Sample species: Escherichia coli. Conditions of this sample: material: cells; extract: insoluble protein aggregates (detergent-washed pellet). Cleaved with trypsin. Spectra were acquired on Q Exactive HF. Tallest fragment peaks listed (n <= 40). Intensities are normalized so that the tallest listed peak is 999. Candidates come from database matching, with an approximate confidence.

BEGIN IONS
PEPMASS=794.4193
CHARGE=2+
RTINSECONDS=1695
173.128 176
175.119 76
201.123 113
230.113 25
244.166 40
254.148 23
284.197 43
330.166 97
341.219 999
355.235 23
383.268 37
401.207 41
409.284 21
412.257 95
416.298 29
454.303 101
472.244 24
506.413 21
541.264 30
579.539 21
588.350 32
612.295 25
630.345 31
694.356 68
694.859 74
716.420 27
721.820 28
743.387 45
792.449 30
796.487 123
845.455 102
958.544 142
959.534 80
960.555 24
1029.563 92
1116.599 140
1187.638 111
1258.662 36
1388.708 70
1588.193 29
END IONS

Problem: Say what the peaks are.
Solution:
- y1+, 175.12
- y3+, 416.30
- y5+, 588.35
- y7+, 845.46
- y8+, 958.54
- y9+, 1029.56
- y10+, 1116.60
- y11+, 1187.64
- y12+, 1258.66
- y13++, 694.36
- b2+, 201.12
- b3+, 330.17
- b4+, 401.21
- b5+, 472.24
- b8+, 743.39
- b6-H2O+, 541.26
- b7-H2O+, 612.30
- a2+, 173.13
- int AAS, 230.11
- y13++ M+1, 694.86

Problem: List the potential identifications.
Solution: TVEAASALEQGDLKR
Confidence: very high

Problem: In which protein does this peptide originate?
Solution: Galactokinase (galK, P0A6T4), residues 275 to 289.